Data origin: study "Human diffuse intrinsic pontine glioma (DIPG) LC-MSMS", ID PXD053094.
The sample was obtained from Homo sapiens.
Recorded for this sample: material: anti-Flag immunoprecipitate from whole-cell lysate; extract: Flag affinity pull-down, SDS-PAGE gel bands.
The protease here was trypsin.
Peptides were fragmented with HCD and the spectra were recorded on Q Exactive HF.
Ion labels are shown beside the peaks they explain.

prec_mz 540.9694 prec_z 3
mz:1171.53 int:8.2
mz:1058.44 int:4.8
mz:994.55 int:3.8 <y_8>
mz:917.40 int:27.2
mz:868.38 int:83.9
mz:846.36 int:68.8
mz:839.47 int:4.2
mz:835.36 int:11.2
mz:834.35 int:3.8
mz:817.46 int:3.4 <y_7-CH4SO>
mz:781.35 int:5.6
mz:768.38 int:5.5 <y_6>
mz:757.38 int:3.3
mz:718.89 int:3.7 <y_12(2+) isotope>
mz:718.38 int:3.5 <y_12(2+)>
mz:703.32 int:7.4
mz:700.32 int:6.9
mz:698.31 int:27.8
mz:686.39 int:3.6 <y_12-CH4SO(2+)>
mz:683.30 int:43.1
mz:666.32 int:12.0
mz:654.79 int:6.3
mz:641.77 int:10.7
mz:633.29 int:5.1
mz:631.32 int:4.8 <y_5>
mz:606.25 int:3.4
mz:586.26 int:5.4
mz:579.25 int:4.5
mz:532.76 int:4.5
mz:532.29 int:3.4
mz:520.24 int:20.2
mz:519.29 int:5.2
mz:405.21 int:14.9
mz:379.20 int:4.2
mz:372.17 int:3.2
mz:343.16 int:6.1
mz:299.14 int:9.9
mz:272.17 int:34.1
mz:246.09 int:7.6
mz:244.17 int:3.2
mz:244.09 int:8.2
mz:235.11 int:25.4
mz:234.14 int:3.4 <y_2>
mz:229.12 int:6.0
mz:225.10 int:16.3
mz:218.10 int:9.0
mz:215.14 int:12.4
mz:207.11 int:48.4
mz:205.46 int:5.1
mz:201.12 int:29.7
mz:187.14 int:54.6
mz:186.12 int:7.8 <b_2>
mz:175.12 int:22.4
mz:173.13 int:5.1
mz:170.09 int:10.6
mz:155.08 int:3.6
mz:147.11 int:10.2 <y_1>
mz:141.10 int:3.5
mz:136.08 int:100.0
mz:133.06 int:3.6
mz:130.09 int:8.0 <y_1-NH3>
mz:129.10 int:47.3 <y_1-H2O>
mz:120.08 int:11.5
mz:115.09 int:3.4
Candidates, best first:
* GKDQVVILHHM[Oxidation]LSK 90%
Chemical formula: C71H121N21O20S
Share of listed intensity explained: 11%
Backbone bonds with an ion: 6 of 13
Protein match: RNA cytidine acetyltransferase (NAT10, Q9H0A0)
Protein positions: 33-46
Species: Homo sapiens
Observed mass: 1619.886 Da